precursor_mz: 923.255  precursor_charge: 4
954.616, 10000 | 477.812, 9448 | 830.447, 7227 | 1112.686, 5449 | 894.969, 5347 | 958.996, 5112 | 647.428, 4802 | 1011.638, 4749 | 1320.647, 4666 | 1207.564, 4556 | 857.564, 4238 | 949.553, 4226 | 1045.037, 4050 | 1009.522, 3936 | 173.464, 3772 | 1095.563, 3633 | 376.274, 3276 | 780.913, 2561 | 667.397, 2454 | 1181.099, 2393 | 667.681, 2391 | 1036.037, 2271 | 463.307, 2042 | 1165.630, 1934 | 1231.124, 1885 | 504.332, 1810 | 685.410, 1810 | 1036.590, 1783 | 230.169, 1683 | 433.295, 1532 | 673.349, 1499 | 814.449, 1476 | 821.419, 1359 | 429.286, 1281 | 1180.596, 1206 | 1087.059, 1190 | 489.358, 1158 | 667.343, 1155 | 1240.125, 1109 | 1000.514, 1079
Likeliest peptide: (tmt)-FAVEVLRPMGC(cam)AVEQTATSTTVTGPPIGTLK(tmt)
Posterior probability: 99%
Lower-ranked matches: n/a
Matched intensity: 70%
Protein: Pentafunctional AROM polypeptide (CTHT_0008860, G0S061)
Precursor neutral mass: 3688.991 Da
Peak labels:
954.616, 10000 y7 | 477.812, 9448 y7++ | 830.447, 7227 b13++ | 1112.686, 5449 y9 | 894.969, 5347 b14++ | 958.996, 5112 b15++ | 647.428, 4802 y4 | 1011.638, 4749 y8 | 1320.647, 4666 ? | 1207.564, 4556 ? | 857.564, 4238 y6 | 949.553, 4226 ? | 1045.037, 4050 b17++ | 1009.522, 3936 b16++ | 173.464, 3772 ? | 1095.563, 3633 b18++ | 376.274, 3276 y1 | 780.913, 2561 b12++ | 667.397, 2454 ? | 1181.099, 2393 b20-NH3++ | 667.681, 2391 ? | 1036.037, 2271 b17-H2O++ | 463.307, 2042 ? | 1165.630, 1934 ? | 1231.124, 1885 b21-H2O++ | 504.332, 1810 ? | 685.410, 1810 ? | 1036.590, 1783 ? | 230.169, 1683 whole tag | 433.295, 1532 ? | 673.349, 1499 ? | 814.449, 1476 ? | 821.419, 1359 ? | 429.286, 1281 y6++ | 1180.596, 1206 b20-H2O++ | 1087.059, 1190 b18-NH3++ | 489.358, 1158 y2 | 667.343, 1155 ? | 1240.125, 1109 b21++ | 1000.514, 1079 b16-H2O++

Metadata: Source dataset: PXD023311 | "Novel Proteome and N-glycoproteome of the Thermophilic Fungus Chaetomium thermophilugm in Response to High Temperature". The origin of the sample is Thermochaetoides thermophila. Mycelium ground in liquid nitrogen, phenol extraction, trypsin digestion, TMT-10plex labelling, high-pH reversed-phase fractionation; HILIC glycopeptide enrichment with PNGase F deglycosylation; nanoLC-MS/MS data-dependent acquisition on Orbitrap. The sample: strain: CGMCC 3.17990; material: mycelium; medium: CCM medium; time: 3 days growth; temperature: 30, 50 and 55 °C mixed in one TMT set; fraction: 8. Digestion was done with trypsin. Peptides were fragmented with HCD and the spectra were recorded on Q Exactive Plus.